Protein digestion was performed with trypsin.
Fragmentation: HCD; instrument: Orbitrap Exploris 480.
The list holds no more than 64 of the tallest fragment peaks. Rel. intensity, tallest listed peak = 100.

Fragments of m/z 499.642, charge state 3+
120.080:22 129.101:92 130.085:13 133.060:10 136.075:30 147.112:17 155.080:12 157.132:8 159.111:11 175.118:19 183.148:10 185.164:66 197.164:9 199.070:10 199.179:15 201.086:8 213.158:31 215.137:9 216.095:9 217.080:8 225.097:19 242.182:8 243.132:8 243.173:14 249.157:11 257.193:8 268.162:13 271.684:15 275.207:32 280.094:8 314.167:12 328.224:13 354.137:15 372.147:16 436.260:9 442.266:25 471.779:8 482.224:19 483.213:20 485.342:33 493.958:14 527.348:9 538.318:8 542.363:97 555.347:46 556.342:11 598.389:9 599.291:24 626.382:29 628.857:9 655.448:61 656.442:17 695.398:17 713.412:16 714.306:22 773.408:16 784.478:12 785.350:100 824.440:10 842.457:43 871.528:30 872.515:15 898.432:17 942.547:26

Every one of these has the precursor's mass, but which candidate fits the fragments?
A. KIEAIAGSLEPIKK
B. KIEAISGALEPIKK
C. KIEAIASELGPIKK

C.

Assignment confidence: confident
Annotation: 129.101 (y1-18), 130.085 (y1-17), 147.112 (y1), 155.080 (int(GP)), 199.070 (int(SE-18)), 201.086 (int(EA)), 215.137 (int(IE-28)), 217.080 (int(SE)), 242.182 (b2), 243.132 (int(IE)), 243.173 (y4^2), 257.193 (y2-18), 268.162 (int(LGP)), 271.684 (y5^2), 275.207 (y2), 314.167 (int(IEA)), 328.224 (y6^2), 436.260 (y8^2), 442.266 (b4), 471.779 (y9^2), 485.342 (y4), 493.958 (p-17^3), 527.348 (a5), 538.318 (b5-17), 542.363 (y5), 555.347 (b5), 598.389 (a6), 626.382 (b6), 655.448 (y6), 695.398 (b7-18), 713.412 (b7), 784.478 (y7), 824.440 (b8-18), 842.457 (b8), 871.528 (y8), 942.547 (y9)